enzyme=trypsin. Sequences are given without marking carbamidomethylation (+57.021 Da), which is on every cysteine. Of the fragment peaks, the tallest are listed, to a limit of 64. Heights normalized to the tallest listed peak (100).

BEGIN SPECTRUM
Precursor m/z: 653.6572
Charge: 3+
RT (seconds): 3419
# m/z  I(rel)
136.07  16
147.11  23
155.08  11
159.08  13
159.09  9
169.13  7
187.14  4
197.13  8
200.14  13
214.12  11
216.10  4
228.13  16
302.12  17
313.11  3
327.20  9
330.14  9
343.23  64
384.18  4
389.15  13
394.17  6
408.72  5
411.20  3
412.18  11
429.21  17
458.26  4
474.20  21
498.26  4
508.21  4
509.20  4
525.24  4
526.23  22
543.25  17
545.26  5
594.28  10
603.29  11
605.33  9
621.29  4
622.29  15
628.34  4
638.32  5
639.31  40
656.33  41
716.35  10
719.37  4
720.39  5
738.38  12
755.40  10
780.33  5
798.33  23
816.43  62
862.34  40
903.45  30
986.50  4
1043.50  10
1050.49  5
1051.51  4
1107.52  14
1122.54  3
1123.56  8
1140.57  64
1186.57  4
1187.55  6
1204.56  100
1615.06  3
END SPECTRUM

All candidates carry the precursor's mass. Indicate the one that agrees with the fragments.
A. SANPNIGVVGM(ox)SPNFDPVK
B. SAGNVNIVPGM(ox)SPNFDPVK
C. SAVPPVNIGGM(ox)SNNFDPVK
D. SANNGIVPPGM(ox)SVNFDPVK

Answer: B

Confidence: very strong
Peak identities:
| m/z | ion |
|---|---|
| 147.11 | y1 |
| 155.08 | internal-PG |
| 159.08 | b2 |
| 169.13 | internal-VP-CO |
| 197.13 | internal-VP |
| 200.14 | internal-NI-CO |
| 214.12 | internal-NV |
| 216.10 | b3 |
| 228.13 | internal-NI |
| 302.12 | internal-PGM(ox) |
| 313.11 | b4-NH3 |
| 327.20 | internal-VNI |
| 330.14 | b4 |
| 343.23 | y3 |
| 389.15 | internal-PGM(ox)S |
| 408.72 | y7++ |
| 411.20 | b5-H2O |
| 412.18 | b5-NH3 |
| 429.21 | b5 |
| 458.26 | y4 |
| 474.20 | internal-PNFD |
| 525.24 | b6-H2O |
| 526.23 | b6-NH3 |
| 543.25 | b6 |
| 545.26 | y10-H2O++ |
| 605.33 | y5 |
| 628.34 | a7 |
| 638.32 | b7-H2O |
| 639.31 | b7-NH3 |
| 656.33 | b7 |
| 719.37 | y6 |
| 738.38 | b8-NH3 |
| 755.40 | b8 |
| 816.43 | y7 |
| 903.45 | y8 |
| 986.50 | y9-CH4SO |
| 1050.49 | y9 |
| 1107.52 | y10 |
| 1140.57 | y11-CH4SO |
| 1186.57 | y11-H2O |
| 1187.55 | y11-NH3 |
| 1204.56 | y11 |